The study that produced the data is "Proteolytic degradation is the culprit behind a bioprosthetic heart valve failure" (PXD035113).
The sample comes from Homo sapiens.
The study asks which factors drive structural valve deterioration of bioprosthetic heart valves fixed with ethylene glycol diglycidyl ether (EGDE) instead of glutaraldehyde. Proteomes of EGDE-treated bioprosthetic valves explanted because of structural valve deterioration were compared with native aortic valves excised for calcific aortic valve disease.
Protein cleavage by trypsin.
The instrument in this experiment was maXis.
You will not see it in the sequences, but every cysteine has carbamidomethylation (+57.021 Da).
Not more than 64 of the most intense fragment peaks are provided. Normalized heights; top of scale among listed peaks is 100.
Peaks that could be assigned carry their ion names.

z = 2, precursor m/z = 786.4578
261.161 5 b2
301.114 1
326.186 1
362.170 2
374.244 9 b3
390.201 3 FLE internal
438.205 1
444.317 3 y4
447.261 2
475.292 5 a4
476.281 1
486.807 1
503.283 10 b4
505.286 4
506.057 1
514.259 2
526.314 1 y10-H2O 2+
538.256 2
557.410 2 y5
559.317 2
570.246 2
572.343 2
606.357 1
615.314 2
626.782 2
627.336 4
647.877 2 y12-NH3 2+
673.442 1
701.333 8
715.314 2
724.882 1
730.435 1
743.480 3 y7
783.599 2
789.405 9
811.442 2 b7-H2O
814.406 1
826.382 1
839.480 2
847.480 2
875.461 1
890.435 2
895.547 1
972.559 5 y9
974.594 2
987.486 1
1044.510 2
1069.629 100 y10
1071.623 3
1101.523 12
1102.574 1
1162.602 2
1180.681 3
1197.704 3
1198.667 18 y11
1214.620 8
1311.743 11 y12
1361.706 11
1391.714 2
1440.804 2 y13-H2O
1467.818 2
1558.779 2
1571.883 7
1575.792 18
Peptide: LFLEPTQADIALLK (prob. 0.99)
Chemical formula: C74H122N16O21; Error: +2.5 ppm; Explained intensity: 55%; Bond coverage: 7 of 13; Measured neutral mass: 1570.901 Da; Residues the ladder does not order: L1-F2, T6-Q7, A8-D9, A11-K14